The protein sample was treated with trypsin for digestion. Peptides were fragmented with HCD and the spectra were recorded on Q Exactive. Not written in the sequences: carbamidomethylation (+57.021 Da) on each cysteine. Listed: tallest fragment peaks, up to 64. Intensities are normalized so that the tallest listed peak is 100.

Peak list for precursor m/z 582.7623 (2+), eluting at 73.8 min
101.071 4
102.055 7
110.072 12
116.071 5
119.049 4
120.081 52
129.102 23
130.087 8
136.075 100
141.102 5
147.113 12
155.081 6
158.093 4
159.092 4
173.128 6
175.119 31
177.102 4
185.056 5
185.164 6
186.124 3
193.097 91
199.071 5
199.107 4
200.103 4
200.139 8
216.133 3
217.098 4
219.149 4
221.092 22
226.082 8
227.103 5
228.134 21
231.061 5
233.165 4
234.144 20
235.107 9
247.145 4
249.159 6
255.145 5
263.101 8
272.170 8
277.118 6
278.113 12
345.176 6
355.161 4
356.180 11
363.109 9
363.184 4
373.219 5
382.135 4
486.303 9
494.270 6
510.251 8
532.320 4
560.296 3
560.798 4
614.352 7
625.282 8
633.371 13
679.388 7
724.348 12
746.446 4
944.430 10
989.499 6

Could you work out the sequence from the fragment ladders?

The 2+ precursor at m/z 582.7623 corresponds to a neutral mass of 1163.510 Da.

We read the y series from the C-terminus, starting from water plus a proton (19.018):
y1 147.113: +128.095 = K
y2 234.144: +87.031 = S
y3 363.184: +129.040 = E
y4 510.251: +147.067 = F
y5 625.282: +115.031 = D
y6 724.348: +99.066 = V
y8 944.430: +220.082 = maybe G + Y; order not shown
Gap from the last y ion to MH+: 220.09 = maybe G + Y; order not shown

The b ladder begins at 1.007 (a proton) and is read from the N-terminus:
b2 221.092: +220.085 = maybe G + Y; order not shown
b3 278.113: +57.021 = G

Across the two ladders, b 278.113 to the complement of y 724.348: 163.06 = Y

That gives [gap 220.085]GYVDFESK; these steps do not settle the rest.

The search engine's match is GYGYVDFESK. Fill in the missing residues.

220.085 = GY (calculated 220.085)
Peptide mass: 1163.514 Da (calculated).

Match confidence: 99%
Ion assignments:
- 102.055: imm(E)
- 120.081: imm(F)
- 129.102: y1-H2O
- 130.087: y1-NH3
- 136.075: imm(Y)
- 147.113: y1
- 193.097: a2
- 216.133: y2-H2O
- 221.092: b2
- 234.144: y2
- 235.107: internal DF-CO
- 263.101: internal DF
- 277.118: internal FE
- 278.113: b3
- 345.176: y3-H2O
- 363.184: y3
- 510.251: y4
- 625.282: y5
- 724.348: y6
- 944.430: y8